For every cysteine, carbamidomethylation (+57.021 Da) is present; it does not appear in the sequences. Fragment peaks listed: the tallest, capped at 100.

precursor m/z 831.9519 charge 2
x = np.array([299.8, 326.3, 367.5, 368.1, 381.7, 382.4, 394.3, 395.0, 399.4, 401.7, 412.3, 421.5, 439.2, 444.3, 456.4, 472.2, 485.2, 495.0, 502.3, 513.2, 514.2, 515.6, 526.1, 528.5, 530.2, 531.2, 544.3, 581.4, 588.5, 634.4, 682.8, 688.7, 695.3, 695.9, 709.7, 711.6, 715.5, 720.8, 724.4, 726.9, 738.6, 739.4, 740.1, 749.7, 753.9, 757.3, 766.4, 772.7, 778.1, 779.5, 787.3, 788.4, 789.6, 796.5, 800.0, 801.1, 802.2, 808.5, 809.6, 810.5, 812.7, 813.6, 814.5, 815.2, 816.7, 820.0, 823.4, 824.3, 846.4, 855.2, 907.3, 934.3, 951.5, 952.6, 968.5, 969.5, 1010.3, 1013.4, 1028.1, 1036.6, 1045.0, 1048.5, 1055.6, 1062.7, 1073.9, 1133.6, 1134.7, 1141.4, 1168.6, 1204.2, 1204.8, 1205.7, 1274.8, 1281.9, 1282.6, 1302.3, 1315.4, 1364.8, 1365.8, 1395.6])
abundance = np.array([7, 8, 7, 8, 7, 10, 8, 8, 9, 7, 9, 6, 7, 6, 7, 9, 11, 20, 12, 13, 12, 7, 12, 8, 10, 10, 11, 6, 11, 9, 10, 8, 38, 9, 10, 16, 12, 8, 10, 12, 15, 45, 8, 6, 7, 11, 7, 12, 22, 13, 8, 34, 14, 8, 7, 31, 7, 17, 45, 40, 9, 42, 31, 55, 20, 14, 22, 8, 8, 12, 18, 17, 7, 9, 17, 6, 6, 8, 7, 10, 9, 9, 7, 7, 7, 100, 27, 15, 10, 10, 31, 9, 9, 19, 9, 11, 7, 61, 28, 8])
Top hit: NALCAPEVISLINSR[+6.0201]
Posterior probability: 99%
Could also be: none found
PTMs: a heavy SILAC label on R15; Share of listed intensity explained: 34%; Cleavages seen: 11 of 14; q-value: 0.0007; Organism: Mus musculus; Measured neutral mass: 1661.889 Da
Annotation: 382.4 is y3, 695.3 is y6, 808.5 is y7, 1036.6 is y9, 1133.6 is y10, 1204.8 is y11, 1364.8 is y12, 682.8 is y12 2+, 739.4 is y13 2+, 530.2 is b5, 855.2 is b8, 968.5 is b9, 1055.6 is b10, 1168.6 is b11, 1281.9 is b12, 1395.6 is b13, 513.2 is b5-NH3, 951.5 is b9-NH3, 502.3 is a5, 969.5 is b9 13C, 1134.7 is y10 13C, 1205.7 is y11 13C, 1365.8 is y12 13C

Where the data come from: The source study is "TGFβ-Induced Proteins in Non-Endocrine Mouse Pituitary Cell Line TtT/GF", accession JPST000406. The sample material stems from Mus musculus. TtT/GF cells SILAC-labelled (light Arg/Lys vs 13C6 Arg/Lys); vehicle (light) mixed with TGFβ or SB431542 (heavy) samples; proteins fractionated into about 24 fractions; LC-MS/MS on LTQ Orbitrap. Conditions of this sample: strain: TtT/GF; material: cultured cells; silac mix: vehicle (light) and SB431542 TGFβ receptor I inhibitor (heavy); fraction: fraction 8. The peptides come from proteins digested with trypsin. The data come from LTQ Orbitrap. MS2 resolution: low (0.5 m/z tolerance).